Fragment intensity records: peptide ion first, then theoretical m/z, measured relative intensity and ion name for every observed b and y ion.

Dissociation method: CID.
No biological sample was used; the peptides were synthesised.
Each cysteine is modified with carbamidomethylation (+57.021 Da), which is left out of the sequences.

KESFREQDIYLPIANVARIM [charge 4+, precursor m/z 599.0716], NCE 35
173.0921 1 b3 2+
210.1254 1 y3 2+
246.6263 1 b4 2+
258.1448 1 b2
263.1424 2 y2
295.1782 1 y5 2+
302.4874 1 b7 3+
345.1768 1 b3
352.1996 5 y6 2+
387.7182 4 y7 2+
389.1981 1 b6 2+
419.2435 9 y3
432.8788 1 b10 3+
444.2602 1 y8 2+
453.2274 1 b7 2+
470.5735 5 b11 3+
490.2806 100 y4
492.2453 9 b4
492.7866 9 y9 2+
502.9244 32 b12 3+
510.7409 2 b8 2+
540.6191 11 b13 3+
549.3286 2 y10 2+
567.2829 4 b9 2+
589.3490 11 y5
602.3124 8 b15 3+
634.6804 1 y16 3+
648.3464 1 b5
648.8146 8 b10 2+
683.7032 1 y17 3+
687.4023 2 y12 2+
703.3920 21 y6
705.3566 58 b11 2+
744.9158 1 y13 2+
753.8830 9 b12 2+
774.4291 9 y7
777.3890 1 b6
810.4250 74 b13 2+
845.9436 38 b14 2+
873.4664 1 y15 2+
887.5131 1 y8
902.9650 91 b15 2+
905.4476 1 b7
951.5169 1 y16 2+
952.4993 1 b16 2+
984.5659 1 y9
1020.4745 1 b8
1025.0511 1 y17 2+
1068.5671 1 y18 2+
1097.6499 1 y10
1133.5586 1 b9
1296.6219 1 b10
1409.7059 1 b11

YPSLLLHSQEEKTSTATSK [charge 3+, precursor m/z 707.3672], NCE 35
234.1448 3 y2
254.1423 2 y5 2+
261.1234 5 b2
335.1925 1 y3
348.1554 3 b3
348.1821 3 y7 2+
406.2296 6 y4
412.2296 5 y8 2+
412.7369 5 b7 2+
456.2529 4 b8 2+
476.7509 10 y9 2+
507.2773 9 y5
520.2822 4 b9 2+
541.2722 7 y10 2+
574.3235 9 b5
584.8035 16 b10 2+
594.3093 8 y6
605.3015 6 y11 2+
648.8175 22 y12 2+
687.4076 21 b6
695.3570 95 y7
713.3723 1 b12 2+
717.3470 20 y13 2+
807.4121 3 b14 2+
823.4520 10 y8
824.4665 13 b7
830.4310 50 y15 2+
857.9360 5 b15 2+
886.9731 29 y16 2+
893.4545 3 b16 2+
911.4985 10 b8
930.4891 100 y17 2+
943.9783 19 b17 2+
952.4946 8 y9
1039.5571 12 b9
1081.5371 7 y10
1168.5997 6 b10
1209.5957 2 y11
1296.6278 3 y12
1297.6423 5 b11
1433.6866 2 y13
1526.7849 1 b13

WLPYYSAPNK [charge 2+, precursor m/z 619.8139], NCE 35
261.1557 6 y2
300.1707 21 b2
340.1741 2 y6 2+
358.2085 22 y3
397.2234 3 b3
429.2456 5 y4
470.2322 73 y8 2+
516.2776 4 y5
560.2867 2 b4
679.3409 4 y6
723.3501 2 b5
810.3821 3 b6
842.4043 2 y7
881.4192 3 b7
939.4570 100 y8
978.4720 2 b8
1052.5411 1 y9
1092.5149 2 b9

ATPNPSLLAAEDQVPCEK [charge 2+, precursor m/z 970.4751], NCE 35
384.1878 1 b4
436.1860 3 y3
481.2405 1 b5
533.2388 100 y4
538.2399 1 y9 2+
630.3005 2 y11 2+
632.3073 12 y5
681.3566 9 b7
686.8425 1 y12 2+
730.3585 1 y13 2+
760.3658 8 y6
794.4407 9 b8
835.9064 2 y15 2+
865.4778 24 b9
875.3928 23 y7
934.9565 3 y17 2+
936.5149 8 b10
1004.4354 15 y8
1065.5575 6 b11
1075.4724 22 y9
1146.5095 29 y10
1180.5845 7 b12
1259.5936 29 y11
1308.6431 6 b13
1372.6777 5 y12
1407.7114 64 b14
1459.7097 2 y13
1504.7642 1 b15
1556.7625 15 y14
1664.7948 1 b16
1670.8054 1 y15
1767.8582 1 y16
1793.8374 2 b17

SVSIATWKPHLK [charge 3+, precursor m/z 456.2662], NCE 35
147.1128 1 y1
187.1077 6 b2
199.1315 1 y3 2+
260.1969 1 y2
274.1397 1 b3
311.7054 1 y5 2+
387.2238 1 b4
397.2558 1 y3
404.7451 1 y6 2+
437.2451 1 b8 2+
490.7874 1 y8 2+
494.3085 1 y4
547.3295 1 y9 2+
554.3009 1 b10 2+
559.3086 1 b6
590.8455 100 y10 2+
610.8430 1 b11 2+
622.4035 1 y5
640.3797 1 y11 2+
745.3879 1 b7
808.4828 1 y6
909.5305 1 y7
980.5676 1 y8
1107.5946 1 b10

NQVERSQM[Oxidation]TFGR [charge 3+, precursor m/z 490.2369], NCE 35
175.1190 1 y1
232.1404 1 y2
240.6319 1 y4 2+
243.1088 15 b2
314.1496 2 y5 2+
314.1641 2 b5 2+
342.1772 6 b3
357.6801 1 b6 2+
378.1789 1 y6 2+
379.2088 2 y3
421.6949 2 y7 2+
421.7094 2 b7 2+
471.2198 2 b4
480.2565 4 y4
495.2271 1 b8 2+
499.7455 4 y8 2+
545.7509 1 b9 2+
564.2667 31 y9 2+
613.8010 100 y10 2+
619.2852 1 b10 2+
627.2919 6 y5
627.3209 6 b5
677.8303 1 y11 2+
714.3529 1 b6
755.3505 1 y6
842.3825 1 y7
842.4115 1 b7
989.4469 1 b8
1090.4946 1 b9

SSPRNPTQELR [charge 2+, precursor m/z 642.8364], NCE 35
271.6377 7 b5 2+
272.1241 2 b3
288.2030 66 y2
320.1641 1 b6 2+
372.2060 2 y6 2+
417.2456 4 y3
428.2252 11 b4
429.2274 3 y7 2+
434.7172 1 b8 2+
499.2385 7 b9 2+
507.2780 3 y8 2+
542.2681 18 b5
545.3042 4 y4
555.7805 18 b10 2+
555.8044 18 y9 2+
599.3204 7 y10 2+
646.3519 1 y5
740.3686 5 b7
743.4046 46 y6
857.4476 31 y7
868.4272 9 b8
997.4697 100 b9
1013.5486 1 y8
1110.5538 22 b10
1110.6014 22 y9
1197.6334 1 y10